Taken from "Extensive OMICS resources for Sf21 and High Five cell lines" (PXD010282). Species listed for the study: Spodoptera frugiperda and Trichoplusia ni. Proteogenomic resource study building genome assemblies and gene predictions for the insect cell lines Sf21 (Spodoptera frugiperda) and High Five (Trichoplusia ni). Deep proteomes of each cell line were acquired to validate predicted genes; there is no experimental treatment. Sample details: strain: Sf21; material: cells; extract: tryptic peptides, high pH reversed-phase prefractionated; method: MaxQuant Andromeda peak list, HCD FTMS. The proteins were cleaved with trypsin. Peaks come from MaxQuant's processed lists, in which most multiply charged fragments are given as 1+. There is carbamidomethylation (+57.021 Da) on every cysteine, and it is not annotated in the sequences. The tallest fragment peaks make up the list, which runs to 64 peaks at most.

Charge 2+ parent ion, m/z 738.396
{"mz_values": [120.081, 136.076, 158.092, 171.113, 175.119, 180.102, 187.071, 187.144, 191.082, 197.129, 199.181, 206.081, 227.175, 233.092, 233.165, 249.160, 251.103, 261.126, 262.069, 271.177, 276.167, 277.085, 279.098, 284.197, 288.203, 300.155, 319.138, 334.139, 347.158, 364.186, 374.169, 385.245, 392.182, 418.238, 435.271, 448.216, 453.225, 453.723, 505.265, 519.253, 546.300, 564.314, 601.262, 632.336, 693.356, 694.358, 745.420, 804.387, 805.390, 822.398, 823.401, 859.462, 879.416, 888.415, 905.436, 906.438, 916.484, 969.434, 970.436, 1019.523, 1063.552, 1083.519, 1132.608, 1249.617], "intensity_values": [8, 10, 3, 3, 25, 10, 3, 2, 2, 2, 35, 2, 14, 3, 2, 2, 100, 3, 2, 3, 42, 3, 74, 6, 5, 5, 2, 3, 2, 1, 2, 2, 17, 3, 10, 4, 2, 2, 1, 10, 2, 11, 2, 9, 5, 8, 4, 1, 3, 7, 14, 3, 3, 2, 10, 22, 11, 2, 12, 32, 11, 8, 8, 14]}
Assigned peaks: y1 = 175.119; y2 = 276.167; y4 = 448.216; y5 = 519.253; y6 = 632.336; y7 = 745.420; y8 = 859.462; y9 = 916.484; y10 = 1063.552; y12 = 1249.617; b2 = 227.175; b3 = 284.197; y1-NH3 = 158.092; y3-NH3 = 374.169; a2 = 199.181; internal LGE = 300.155; internal FGN = 319.138; internal GEF = 334.139; immonium F = 120.081
First choice: ILGEFGNLIAGDTR
Match confidence: almost certain, 99%
Elemental formula: C65H106N18O21 | Theoretical neutral mass: 1474.7780 Da | Matched intensity: 33% | Bond coverage: 11 of 13